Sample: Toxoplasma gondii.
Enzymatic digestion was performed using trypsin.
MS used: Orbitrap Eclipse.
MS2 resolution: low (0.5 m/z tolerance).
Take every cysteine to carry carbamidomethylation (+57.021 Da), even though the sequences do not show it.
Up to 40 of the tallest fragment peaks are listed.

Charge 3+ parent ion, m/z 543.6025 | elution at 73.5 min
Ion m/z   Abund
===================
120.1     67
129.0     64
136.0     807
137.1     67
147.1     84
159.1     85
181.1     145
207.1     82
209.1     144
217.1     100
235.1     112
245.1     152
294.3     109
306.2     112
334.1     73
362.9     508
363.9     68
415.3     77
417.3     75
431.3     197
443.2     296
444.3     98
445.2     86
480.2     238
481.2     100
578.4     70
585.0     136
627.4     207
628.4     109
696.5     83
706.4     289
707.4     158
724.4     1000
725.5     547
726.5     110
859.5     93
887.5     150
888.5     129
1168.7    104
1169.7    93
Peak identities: y1 +K 147.1 | y2 +F 294.3 | y3 +W 480.2 | y4 +F 627.4 | y5 +P 724.4 | y6 +Y 887.5 | y9 +PPS 1168.7 | y9++ 585.0 | y1-H2O 129.0 | y5-H2O 706.4 | b2-H2O 209.1 | b3-H2O 306.2 | b4-H2O 443.2 | y5++ or b7-H2O++ 362.9 | F immonium 120.1 | Y immonium 136.0 | W immonium 159.1 | y3 13C 481.2 | y4 13C 628.4 | y5 13C 725.5 | y9 13C 1169.7
Suggested sequence: EPPHPPSYPFWFK (99%)
Molecular formula: C83H105N17O18
Theoretical neutral mass: 1627.7823 Da
Precursor mass error: +2.0 ppm
Cleavages seen: 7 of 12
From protein: Cytochrome c1, heme protein (TGME49_246540, A0A125YTU2)
Protein's organism: Toxoplasma gondii
Neutral mass: 1627.786 Da
Order taken from the database: E1-H4, P5-S7